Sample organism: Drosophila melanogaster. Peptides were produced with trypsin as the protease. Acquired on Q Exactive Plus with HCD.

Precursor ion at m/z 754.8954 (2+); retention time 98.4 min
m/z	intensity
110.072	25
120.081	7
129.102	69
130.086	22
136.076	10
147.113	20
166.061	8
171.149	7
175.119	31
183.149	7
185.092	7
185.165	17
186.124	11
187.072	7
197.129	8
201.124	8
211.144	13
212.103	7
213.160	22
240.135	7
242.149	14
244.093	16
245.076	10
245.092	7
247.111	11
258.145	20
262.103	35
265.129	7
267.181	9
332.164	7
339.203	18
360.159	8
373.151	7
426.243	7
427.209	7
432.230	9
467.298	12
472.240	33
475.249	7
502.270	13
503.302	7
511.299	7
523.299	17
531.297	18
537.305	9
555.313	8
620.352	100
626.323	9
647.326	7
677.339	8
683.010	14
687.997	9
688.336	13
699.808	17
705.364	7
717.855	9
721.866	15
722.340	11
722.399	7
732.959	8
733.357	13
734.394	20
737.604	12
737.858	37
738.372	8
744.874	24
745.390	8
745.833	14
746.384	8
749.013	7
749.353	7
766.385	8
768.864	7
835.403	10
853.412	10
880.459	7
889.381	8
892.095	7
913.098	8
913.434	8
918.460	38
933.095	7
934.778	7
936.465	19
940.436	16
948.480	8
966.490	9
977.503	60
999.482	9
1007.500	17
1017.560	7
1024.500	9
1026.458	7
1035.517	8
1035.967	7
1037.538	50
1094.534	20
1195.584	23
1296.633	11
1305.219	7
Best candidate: VLTTSAW[Oxidation]NPPPGPR, 90%
Elemental formula: C68H105N19O20
Calculated monoisotopic mass: 1507.7783 Da
Mass error: -1.4 ppm
Intensity explained: 23%
Cleavages seen: 11 of 13
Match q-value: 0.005
Protein: Protein clueless (clu, A1ZAB5)
Species: Drosophila melanogaster
Order not shown by the fragments: P11-P13
Interpreted peaks: 175.119 is y1 | 185.165 is a2 | 213.160 is b2 | 426.243 is y4 | 523.299 is y5 | 555.313 is b6-H2O | 620.352 is y6 | 705.364 is y13++ | 734.394 is y7 | 746.384 is precursor-NH3++ | 936.465 is y8 | 1007.500 is y9 | 1094.534 is y10 | 1195.584 is y11 | 1296.633 is y12